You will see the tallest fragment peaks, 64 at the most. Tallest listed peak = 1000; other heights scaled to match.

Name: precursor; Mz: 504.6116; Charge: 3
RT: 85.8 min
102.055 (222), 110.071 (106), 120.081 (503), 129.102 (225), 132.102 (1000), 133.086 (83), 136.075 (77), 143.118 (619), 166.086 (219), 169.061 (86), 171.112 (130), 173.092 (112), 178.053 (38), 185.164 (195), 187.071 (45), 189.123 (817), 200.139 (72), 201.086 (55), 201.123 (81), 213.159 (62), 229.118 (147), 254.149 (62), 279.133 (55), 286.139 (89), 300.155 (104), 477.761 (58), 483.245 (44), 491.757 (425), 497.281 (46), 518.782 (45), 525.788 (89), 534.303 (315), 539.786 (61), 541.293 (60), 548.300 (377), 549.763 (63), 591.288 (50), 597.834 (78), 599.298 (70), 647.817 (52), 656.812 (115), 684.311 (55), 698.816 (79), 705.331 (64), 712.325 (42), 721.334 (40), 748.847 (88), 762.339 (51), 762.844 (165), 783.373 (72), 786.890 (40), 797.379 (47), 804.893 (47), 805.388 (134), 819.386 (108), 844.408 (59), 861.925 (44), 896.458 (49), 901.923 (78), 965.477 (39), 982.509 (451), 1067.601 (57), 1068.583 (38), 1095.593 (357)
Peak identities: [(132.102, "y1"), (189.123, "y2"), (200.139, "b2"), (982.509, "b9"), (491.757, "b9++"), (1095.593, "b10"), (548.300, "b10++"), (597.834, "b11++"), (171.112, "y2-H2O"), (300.155, "y3-H2O"), (965.477, "b9-NH3"), (483.245, "b9-NH3++"), (539.786, "b10-NH3++"), (1067.601, "a10"), (169.061, "int(EG-H2O)"), (185.164, "int(VI-CO)"), (187.071, "int(EG)"), (201.123, "int(VE-CO)"), (213.159, "int(VI)"), (229.118, "int(VE)"), (286.139, "int(VEG)"), (102.055, "immonium E"), (110.071, "immonium H"), (120.081, "immonium F")]
Interpretation: AKVIHDNFGIVEGL (high)
Calculated monoisotopic mass: 1510.8144 Da
Mass error: -0.9 ppm
Matched intensity: 59%

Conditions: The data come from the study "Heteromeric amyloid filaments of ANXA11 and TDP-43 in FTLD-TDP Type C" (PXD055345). Sample: Homo sapiens. Sample details: material: prefrontal cortex, sarkosyl-insoluble filament extract; clinical group: FTLD-TDP type C; extract: sarkosyl-insoluble, chymotrypsin digest; fraction: 4. Enzyme used for proteolysis: chymotrypsin. Acquisition details: instrument Q Exactive Plus, fragmentation HCD.